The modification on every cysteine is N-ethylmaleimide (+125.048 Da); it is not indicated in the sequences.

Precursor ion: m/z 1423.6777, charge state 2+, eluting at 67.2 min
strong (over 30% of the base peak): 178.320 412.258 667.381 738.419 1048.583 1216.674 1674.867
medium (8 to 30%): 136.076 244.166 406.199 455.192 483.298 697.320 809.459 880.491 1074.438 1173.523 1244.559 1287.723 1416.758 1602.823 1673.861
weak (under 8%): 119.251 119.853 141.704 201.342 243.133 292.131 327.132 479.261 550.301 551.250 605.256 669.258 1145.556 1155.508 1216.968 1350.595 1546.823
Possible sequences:
* EIYYQFDDVAGEEAPAPAAAAPSAPAPK, 99%
Elemental formula: C129H188N30O43
Matched intensity: 86%
Bonds covered: 17 of 27
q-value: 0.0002
Source protein: Fatty acid synthase subunit alpha (FGENESH: predicted gene_1.360, A0A0K3C4G6)
Position in protein: 973-1000
Precursor neutral mass: 2845.341 Da
Residues whose order the peaks leave open: E1-I2, Y4-Q5, F6-D8, G11-E12, P15-A16, P17-A18, P22-S23, P25-A26, P27-K28
What each peak is:
- 136.08: immonium Y
- 243.13: b2
- 244.17: y2
- 292.13: YQ internal
- 406.20: b3
- 412.26: y4
- 455.19: YYQ internal
- 479.26: PAPAAA internal
- 483.30: y5
- 551.25: b4-H2O
- 667.38: y7
- 697.32: b5
- 738.42: y8
- 809.46: y9
- 880.49: y10
- 1048.58: y12
- 1074.44: b8
- 1155.51: b9-H2O
- 1173.52: b9
- 1216.67: y14
- 1244.56: b10
- 1287.72: y15
- 1416.76: y16
- 1602.82: y18
- 1673.86: y19
- 1674.87: y19 13C

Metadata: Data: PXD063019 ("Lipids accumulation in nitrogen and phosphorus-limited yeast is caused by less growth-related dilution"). The study covers Yarrowia lipolytica and Rhodotorula toruloides. Sample details: strain: IFO0880; material: cells; method: label-free data-dependent acquisition, Orbitrap Fusion Lumos. Proteolysis was carried out with trypsin. Fragmentation mode: HCD.